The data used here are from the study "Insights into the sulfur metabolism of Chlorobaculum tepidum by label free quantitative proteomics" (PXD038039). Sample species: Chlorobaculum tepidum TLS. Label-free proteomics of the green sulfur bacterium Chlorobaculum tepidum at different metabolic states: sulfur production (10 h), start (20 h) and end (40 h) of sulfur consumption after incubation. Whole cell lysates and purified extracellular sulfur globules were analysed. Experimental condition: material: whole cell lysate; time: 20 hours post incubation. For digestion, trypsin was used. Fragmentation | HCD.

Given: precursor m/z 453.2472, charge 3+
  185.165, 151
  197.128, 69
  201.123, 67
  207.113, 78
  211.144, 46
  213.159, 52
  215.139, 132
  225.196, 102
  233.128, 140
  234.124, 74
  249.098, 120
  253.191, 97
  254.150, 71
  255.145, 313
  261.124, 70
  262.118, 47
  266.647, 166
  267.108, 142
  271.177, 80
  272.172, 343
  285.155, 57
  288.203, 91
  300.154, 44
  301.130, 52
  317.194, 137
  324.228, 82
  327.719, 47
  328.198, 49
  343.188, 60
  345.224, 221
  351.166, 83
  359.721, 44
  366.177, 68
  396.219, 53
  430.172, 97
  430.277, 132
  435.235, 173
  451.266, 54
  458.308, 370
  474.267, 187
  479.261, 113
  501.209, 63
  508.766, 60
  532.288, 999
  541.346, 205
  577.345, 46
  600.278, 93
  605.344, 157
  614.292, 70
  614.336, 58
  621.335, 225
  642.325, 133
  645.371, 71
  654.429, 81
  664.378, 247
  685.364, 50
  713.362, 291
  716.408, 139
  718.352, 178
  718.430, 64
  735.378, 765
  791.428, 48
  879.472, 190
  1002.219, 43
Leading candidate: LVEHYALPYPR, confident
PTMs: none
Error: +0.6 ppm
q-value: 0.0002
Source protein: Probable glycine dehydrogenase (decarboxylating) subunit 2 (gcvPB, Q8KAN3)
Taxon: Chlorobaculum tepidum
Measured neutral mass: 1356.720 Da
Marked peaks: y4 532.288 | y2 272.172 | y2-NH3 255.145 | b6 713.362 | y7 879.472 | y3 435.235 | y4++ 266.647 | a2 185.165 | y6 716.408 | b5 642.325 | b4 479.261 | internal-EHY 430.172 | y5 645.371 | internal-VEH 366.177 | internal-EHYA 501.209 | y8++ 508.766 | a4 451.266 | b2 213.159 | a6 685.364